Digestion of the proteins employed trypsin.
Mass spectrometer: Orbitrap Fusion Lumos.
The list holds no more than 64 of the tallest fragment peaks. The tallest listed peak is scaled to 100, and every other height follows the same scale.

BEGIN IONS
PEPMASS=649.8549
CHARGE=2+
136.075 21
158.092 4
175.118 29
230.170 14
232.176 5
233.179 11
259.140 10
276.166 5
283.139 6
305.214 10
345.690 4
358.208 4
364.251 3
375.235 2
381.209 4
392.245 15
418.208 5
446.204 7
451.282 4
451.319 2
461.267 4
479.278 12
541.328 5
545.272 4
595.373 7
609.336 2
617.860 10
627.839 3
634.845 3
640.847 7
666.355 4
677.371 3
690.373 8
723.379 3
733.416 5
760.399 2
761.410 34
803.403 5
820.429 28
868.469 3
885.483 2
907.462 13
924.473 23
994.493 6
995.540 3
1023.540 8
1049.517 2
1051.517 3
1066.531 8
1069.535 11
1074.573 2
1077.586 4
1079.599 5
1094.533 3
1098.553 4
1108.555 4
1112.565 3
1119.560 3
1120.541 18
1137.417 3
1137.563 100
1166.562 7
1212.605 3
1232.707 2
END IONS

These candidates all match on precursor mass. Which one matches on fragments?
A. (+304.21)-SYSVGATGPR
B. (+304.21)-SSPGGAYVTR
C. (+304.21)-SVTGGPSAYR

Pick B, (+304.21)-SSPGGAYVTR. Match counts for b and y ions: 3 for A, 14 for B and 3 for C.

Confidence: 0.99
Identified fragments: 136.075 [immonium Y], 158.092 [y1-NH3], 175.118 [y1], 259.140 [y2-NH3], 276.166 [y2], 283.139 [int(PGGA)], 305.214 [whole tag], 358.208 [y3-NH3], 364.251 [a1], 375.235 [y3], 392.245 [b1], 446.204 [int(PGGAY)], 451.282 [a2], 461.267 [b2-H2O], 479.278 [b2], 545.272 [int(PGGAYV)], 609.336 [y5], 640.847 [parent-H2O^2], 666.355 [y6], 690.373 [b5], 723.379 [y7], 733.416 [a6], 761.410 [b6], 803.403 [y8-NH3], 820.429 [y8], 907.462 [y9], 924.473 [b7], 995.540 [a8], 1023.540 [b8]